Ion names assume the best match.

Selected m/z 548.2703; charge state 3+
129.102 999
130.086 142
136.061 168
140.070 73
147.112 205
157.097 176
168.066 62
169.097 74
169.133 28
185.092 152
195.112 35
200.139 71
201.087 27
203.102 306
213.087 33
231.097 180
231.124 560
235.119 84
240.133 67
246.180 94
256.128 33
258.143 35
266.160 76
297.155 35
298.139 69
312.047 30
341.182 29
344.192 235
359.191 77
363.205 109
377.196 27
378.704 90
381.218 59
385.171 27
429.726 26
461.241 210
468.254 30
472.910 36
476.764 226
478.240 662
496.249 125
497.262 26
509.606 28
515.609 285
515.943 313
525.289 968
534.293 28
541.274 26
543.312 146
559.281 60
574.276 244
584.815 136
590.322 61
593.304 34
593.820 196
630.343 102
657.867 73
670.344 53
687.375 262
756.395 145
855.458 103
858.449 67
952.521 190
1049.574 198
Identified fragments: y1 at 147.11, y5 at 590.32, y6 at 687.38, y6(2+) at 344.19, y10(2+) at 574.28, b2 at 231.10, b3 at 359.19, b4 at 496.25, b5 at 593.30, b5(2+) at 297.16, y1-H2O at 129.10, y1-NH3 at 130.09, y2-H2O at 258.14, y6-NH3 at 670.34, y7-H3PO4 at 756.40, y7-H3PO4(2+) at 378.70, y8-H3PO4 at 855.46, y9-H3PO4 at 952.52, y9-H3PO4(2+) at 476.76, y10-H3PO4 at 1049.57, y10-H3PO4(2+) at 525.29, y11-H3PO4(2+) at 593.82, y12-H3PO4(2+) at 657.87, b2-H2O at 213.09, b3-H2O at 341.18, b4-H2O at 478.24, b8-H3PO4 at 858.45, b8-H3PO4(2+) at 429.73, b11-H3PO4(2+) at 584.82, a2 at 203.10, a4 at 468.25, prec-H3PO4(3+) at 515.61, internal PP at 195.11, internal HP at 235.12, internal KH at 266.16, internal PGRTE at 541.27, prec-H3PO4(3+)+i at 515.94
Leading candidate: TEKHPPVS[+79.9663]PGRTEK
Est. probability: 0.99
Also possible: n/a
Modified residues: phosphorylation on S8 | Elemental formula: C67H112N21O25P | Calculated mass: 1641.7876 Da | Mass error: +0.9 ppm | Explained intensity: 73% | Backbone bonds with an ion: 7 of 13 | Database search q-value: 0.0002 | Observed mass: 1641.789 Da | Order taken from the database: T1-E2, P6-S8, G10-E13

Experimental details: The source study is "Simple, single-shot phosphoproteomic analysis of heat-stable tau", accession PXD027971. Organisms in this study: Macaca mulatta and Rattus norvegicus. Sample conditions: material: dorsolateral prefrontal cortex; time: 25.3 years of age; age group: aged; extract: heat-stable fraction, TiO2 phosphopeptide enrichment. Digestion protease: trypsin. The mass spectrometer was Q Exactive.